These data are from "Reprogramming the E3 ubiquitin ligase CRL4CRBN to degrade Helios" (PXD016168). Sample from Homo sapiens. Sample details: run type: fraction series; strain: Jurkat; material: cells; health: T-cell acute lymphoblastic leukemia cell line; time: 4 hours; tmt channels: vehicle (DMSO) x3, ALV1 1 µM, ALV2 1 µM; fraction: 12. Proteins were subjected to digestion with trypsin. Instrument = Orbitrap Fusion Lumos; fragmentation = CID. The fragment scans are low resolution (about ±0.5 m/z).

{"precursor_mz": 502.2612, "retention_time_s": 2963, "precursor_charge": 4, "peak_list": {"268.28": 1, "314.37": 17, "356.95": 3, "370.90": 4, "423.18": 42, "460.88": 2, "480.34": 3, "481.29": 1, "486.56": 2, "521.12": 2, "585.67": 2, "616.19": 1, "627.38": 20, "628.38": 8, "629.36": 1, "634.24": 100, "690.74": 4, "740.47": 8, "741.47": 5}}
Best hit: [+229.1629]-SYM[+15.9949]IPENEFHHK[+229.1629]
Assignment confidence: 0.90
Modifications: a TMT 6/10/11-plex tag on the N-terminus, oxidation on M3 and a TMT 6/10/11-plex tag on K12
Intensity explained: 94%
Protein match: THO complex subunit 2 (THOC2, Q8NI27)
Protein's organism: Homo sapiens
Residues whose order the peaks leave open: S1-Y2, E6-K12
Ion assignments: 634.24: y8(2+) | 423.18: y8(3+) | 627.38: b3 | 314.37: b3(2+) | 628.38: b3 iso1 | 740.47: b4 | 741.47: b4 iso1 | 690.74: y9(2+) | 370.90: b4(2+) | 480.34: b2 | 585.67: y7(2+) | 481.29: b2 iso1